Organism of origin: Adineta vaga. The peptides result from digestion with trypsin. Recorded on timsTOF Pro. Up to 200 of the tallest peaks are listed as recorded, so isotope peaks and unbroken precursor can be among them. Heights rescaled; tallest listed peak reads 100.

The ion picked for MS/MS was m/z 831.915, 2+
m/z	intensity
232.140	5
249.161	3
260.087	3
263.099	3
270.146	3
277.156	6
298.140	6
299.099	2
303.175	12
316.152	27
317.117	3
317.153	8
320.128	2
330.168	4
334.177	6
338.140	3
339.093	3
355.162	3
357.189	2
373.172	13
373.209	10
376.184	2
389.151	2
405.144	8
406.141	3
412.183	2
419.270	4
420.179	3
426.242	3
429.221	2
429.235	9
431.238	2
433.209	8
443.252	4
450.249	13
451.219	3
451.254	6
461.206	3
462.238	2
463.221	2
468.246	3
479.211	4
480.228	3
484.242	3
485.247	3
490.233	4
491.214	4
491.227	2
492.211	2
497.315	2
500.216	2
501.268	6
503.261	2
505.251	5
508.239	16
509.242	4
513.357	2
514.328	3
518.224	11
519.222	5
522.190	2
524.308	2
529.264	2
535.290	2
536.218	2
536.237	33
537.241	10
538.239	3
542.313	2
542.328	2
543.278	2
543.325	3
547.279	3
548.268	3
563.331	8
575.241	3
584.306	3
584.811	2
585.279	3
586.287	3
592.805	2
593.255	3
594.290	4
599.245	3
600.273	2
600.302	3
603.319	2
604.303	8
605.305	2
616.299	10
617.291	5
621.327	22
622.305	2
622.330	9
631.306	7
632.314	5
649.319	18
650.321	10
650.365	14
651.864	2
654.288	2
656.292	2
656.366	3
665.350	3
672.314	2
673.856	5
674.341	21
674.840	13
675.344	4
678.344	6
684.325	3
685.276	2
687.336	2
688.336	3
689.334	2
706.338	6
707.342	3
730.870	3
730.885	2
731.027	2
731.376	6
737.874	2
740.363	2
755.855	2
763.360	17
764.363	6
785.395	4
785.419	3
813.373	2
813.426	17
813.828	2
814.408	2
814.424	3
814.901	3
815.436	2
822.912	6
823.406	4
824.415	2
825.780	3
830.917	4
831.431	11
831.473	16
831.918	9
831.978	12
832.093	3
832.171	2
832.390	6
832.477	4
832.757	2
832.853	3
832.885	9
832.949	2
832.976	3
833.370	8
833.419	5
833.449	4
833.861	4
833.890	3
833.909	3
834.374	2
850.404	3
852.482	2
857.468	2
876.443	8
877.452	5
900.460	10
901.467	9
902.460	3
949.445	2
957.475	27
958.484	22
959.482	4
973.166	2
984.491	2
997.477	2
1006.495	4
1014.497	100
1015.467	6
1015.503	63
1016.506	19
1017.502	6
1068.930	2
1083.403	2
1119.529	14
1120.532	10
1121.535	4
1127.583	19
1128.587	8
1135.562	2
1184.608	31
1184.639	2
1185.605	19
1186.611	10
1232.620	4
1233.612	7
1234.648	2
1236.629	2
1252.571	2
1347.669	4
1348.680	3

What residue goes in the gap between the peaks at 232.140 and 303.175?
The difference is 71.035, which corresponds to alanine (A), residue mass 71.037.

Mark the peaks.
232.140 y2 | 249.161 int. LY-CO | 277.156 int. LY | 298.140 b3-H2O | 303.175 y3 | 316.152 b3 | 317.153 b3 iso1 | 334.177 int. LYG | 450.249 y4 | 451.219 a4 | 451.254 y4 iso1 | 461.206 b4-H2O | 479.211 b4 | 508.239 a5 | 509.242 a5 iso1 | 518.224 b5-H2O | 536.237 b5 | 537.241 b5 iso1 | 538.239 b5 iso2 | 563.331 y5 | 592.805 y12++ | 621.327 a6 | 622.330 a6 iso1 | 631.306 b6-H2O | 632.314 b6-H2O iso1 | 649.319 b6 | 650.321 b6 iso1 | 650.365 y6 | 674.341 y13++ | 674.840 y13++ iso1 | 675.344 y13++ iso2 | 678.344 a7 | 688.336 b7-H2O | 689.334 b7-H2O iso1 | 706.338 b7 | 707.342 b7 iso1 | 730.870 y14++ | 731.376 y14++ iso1 | 763.360 b8 | 764.363 b8 iso1 | 813.426 y7 | 814.424 y7 iso1 | 822.912 precursor-H2O++ | 850.404 b9 | 900.460 y8 | 901.467 y8 iso1 | 957.475 y9 | 958.484 y9 iso1 | 959.482 y9 iso2 | 997.477 y10-NH3 | 1014.497 y10 | 1015.503 y10 iso1 | 1016.506 y10 iso2 | 1017.502 y10 iso3 | 1127.583 y11 | 1128.587 y11 iso1 | 1184.608 y12 | 1185.605 y12 iso1 | 1186.611 y12 iso2 | 1347.669 y13 | 1348.680 y13 iso1

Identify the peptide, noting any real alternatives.
SDLYGLGGSYSLFAGR
Reliability: 0.99
Runners-up: n/a
Apparently also in the isolation window: VSELINELFDQPEK [z=2] - 373.209 y3 | 429.235 b4 | 501.268 y4 | 656.366 b6 | 876.443 y7 | 1119.529 y9 | 1232.620 y10